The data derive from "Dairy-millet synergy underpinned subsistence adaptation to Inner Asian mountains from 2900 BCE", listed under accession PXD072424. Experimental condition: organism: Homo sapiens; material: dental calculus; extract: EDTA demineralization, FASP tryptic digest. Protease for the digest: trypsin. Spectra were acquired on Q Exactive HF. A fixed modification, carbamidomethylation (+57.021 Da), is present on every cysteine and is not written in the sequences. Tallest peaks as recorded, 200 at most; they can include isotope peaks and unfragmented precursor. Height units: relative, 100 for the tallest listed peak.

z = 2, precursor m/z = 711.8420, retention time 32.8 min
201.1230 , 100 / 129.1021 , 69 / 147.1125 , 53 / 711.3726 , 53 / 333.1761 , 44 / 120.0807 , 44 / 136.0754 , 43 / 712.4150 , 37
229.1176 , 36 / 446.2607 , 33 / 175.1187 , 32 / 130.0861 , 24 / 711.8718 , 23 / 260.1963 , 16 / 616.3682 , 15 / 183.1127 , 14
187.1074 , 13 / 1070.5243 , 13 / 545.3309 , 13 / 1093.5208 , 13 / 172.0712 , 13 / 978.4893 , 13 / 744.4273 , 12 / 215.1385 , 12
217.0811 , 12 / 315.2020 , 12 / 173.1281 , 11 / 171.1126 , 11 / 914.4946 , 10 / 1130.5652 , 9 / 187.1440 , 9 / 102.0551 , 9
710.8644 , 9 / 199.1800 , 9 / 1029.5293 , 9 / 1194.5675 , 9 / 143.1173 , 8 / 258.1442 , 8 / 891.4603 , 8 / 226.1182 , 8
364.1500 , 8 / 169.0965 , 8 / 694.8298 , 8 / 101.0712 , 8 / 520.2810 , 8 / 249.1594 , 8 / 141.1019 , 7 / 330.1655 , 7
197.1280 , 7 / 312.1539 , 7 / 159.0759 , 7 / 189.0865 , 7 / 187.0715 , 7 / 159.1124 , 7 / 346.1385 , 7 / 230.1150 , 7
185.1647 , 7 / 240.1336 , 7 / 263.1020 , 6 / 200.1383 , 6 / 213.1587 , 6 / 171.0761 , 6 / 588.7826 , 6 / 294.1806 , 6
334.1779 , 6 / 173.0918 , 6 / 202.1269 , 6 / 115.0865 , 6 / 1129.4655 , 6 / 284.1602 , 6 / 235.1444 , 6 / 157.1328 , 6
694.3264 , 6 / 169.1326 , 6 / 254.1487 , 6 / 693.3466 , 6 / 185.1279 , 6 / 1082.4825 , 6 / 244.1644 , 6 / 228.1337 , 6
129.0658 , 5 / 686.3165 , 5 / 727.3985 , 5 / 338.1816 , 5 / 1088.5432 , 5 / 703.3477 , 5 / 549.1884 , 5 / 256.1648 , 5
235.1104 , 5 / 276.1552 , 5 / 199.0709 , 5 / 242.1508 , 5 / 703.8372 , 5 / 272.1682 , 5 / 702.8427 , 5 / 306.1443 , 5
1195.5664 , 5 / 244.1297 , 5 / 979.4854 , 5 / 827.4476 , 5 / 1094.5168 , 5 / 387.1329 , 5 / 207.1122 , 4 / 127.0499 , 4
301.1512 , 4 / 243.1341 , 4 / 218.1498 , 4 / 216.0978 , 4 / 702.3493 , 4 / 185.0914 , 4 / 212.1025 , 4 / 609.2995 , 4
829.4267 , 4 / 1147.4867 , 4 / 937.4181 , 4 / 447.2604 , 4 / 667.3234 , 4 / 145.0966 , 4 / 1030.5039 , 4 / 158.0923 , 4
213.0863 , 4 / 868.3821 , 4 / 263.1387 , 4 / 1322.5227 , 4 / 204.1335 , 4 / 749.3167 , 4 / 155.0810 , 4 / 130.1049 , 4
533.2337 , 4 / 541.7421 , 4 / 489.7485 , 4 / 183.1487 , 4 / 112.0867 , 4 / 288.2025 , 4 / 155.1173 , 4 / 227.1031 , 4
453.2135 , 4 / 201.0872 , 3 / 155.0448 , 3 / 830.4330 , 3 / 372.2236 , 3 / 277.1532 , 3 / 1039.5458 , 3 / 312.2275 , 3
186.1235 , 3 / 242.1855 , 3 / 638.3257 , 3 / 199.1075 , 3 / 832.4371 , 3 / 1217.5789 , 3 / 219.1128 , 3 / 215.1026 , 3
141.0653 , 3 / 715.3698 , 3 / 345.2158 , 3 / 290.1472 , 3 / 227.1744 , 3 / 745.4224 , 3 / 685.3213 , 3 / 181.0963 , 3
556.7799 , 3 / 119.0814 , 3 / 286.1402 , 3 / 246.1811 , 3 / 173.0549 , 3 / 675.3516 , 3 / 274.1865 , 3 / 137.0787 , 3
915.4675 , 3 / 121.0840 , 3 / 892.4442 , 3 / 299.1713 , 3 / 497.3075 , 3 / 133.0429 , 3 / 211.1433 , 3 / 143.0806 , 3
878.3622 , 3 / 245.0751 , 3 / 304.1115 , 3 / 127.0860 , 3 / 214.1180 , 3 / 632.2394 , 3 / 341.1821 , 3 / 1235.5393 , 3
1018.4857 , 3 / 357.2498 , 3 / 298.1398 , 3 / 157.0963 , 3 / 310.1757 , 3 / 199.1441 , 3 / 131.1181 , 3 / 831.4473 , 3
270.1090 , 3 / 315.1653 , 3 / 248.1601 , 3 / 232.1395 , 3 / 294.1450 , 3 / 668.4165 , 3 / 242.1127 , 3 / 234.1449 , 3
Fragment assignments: y_1 +K 147.11, y_2 +E 276.16, y_3 +G 333.18, y_4 +I 446.26, y_5 +V 545.33, y_6 +A 616.37, y_7 +Q 744.43, y_8 +M(ox) 891.46, y_9 +S 978.49, y_9++ 489.75, y_10 +D 1093.52, y_11 +T 1194.57, b_2 +DL 229.12, b_3 +T 330.17, b_8 878.36, y_1-H2O 129.10, y_1-NH3 130.09, y_2-H2O 258.14, y_3-H2O 315.17, y_7-NH3 727.40, y_9-CH4SO 914.49, y_11-CH4SO 1130.57, y_11-H2O++ 588.78, b_3-H2O 312.15, a_2 201.12, precursor-H2O++ 702.84, int(QAV) 299.17, int(TDS) 304.11, Q immonium 101.07, E immonium 102.06, y_1-H2O 13C 130.10, a_2 13C 202.13, y_3 13C 334.18, y_4 13C 447.26, precursor-H2O++ 13C 703.35, y_9 13C 979.49, y_10 13C 1094.52, y_11 13C 1195.57
Ranking:
1) DLTDSM(ox)QAVIGEK	confident
Elemental formula: C58H99N15O24S
Monoisotopic mass: 1421.6708 Da
Explained intensity: 36%
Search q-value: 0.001
Neutral mass: 1421.669 Da
Residues the ladder does not order: D1-L2